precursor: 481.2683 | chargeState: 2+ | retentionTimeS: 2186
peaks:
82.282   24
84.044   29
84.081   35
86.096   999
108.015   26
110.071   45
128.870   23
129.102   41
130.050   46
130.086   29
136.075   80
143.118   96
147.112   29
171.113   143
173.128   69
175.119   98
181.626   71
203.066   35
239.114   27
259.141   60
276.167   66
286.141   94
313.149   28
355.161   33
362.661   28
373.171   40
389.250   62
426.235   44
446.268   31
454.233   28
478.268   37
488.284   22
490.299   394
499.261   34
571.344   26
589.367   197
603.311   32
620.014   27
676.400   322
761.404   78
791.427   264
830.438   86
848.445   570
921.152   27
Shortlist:
#1 LGDSVTITR | confident
Mass error: -2.0 ppm
Bonds covered: 8 of 8
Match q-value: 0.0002
Cleavage: one end was not made by the enzyme
Residues whose order the peaks leave open: none
Fragment matches: L/I immonium at 86.096 | a2 at 143.118 | b2 at 171.113 | y1 at 175.119 | internal-DS at 203.066 | y2-NH3 at 259.141 | y2 at 276.167 | b3 at 286.141 | b4-H2O at 355.161 | b4 at 373.171 | y3 at 389.250 | b5-H2O at 454.233 | y4 at 490.299 | y5 at 589.367 | y6 at 676.400 | y7 at 791.427 | y8-H2O at 830.438 | y8 at 848.445

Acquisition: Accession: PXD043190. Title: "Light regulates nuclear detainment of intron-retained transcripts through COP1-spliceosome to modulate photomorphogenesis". The sample comes from Arabidopsis thaliana. Recorded for this sample: genotype: DCS2 overexpression (YFP tag); treatment: immunoprecipitation bait DCS2 (YFP tag). The digestion used trypsin. Mass spectrometer: Orbitrap Fusion. Fragmentation method: HCD.